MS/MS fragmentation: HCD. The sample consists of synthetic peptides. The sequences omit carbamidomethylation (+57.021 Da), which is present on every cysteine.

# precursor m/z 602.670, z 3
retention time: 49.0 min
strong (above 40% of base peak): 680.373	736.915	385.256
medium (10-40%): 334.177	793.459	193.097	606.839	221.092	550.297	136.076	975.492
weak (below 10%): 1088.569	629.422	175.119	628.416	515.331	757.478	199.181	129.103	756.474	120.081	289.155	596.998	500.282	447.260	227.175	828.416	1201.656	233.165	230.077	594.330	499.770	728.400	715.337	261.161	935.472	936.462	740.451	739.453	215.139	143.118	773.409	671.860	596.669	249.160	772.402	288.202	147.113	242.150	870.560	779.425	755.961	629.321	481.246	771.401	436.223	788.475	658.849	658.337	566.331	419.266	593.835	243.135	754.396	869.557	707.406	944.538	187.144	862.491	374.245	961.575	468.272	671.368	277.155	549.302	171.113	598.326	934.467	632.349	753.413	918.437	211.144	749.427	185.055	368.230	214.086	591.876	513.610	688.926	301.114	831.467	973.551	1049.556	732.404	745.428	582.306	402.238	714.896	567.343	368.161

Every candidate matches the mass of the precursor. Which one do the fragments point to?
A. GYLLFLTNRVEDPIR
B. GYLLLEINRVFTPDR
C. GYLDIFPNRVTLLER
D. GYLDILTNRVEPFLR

Choice A, GYLLFLTNRVEDPIR. Per candidate, the matched b and y ions number 17 for A, 7 for B, 5 for C and 6 for D.

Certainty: 99%
Ions assigned: 120.081 is imm(F), 136.076 is imm(Y), 175.119 is y1, 187.144 is int(LT-CO), 193.097 is a2, 199.181 is int(LL-CO), 211.144 is int(PI), 215.139 is int(LT), 221.092 is b2, 227.175 is int(LL), 233.165 is int(LF-CO), 249.160 is int(YL-CO), 261.161 is int(LF), 277.155 is int(YL), 288.202 is y2, 334.177 is b3, 368.230 is y3-NH3, 374.245 is int(LLF), 385.256 is y3, 419.266 is a4, 447.260 is b4, 499.770 is y8^2, 500.282 is y4, 550.297 is y9^2, 566.331 is a5, 594.330 is b5, 596.669 is precursor-H2O^3, 596.998 is precursor-NH3^3, 598.326 is y10-NH3^2, 606.839 is y10^2, 629.321 is y5, 671.368 is y11-H2O^2, 671.860 is y11-NH3^2, 680.373 is y11^2, 707.406 is b6, 728.400 is y6, 736.915 is y12^2, 793.459 is y13^2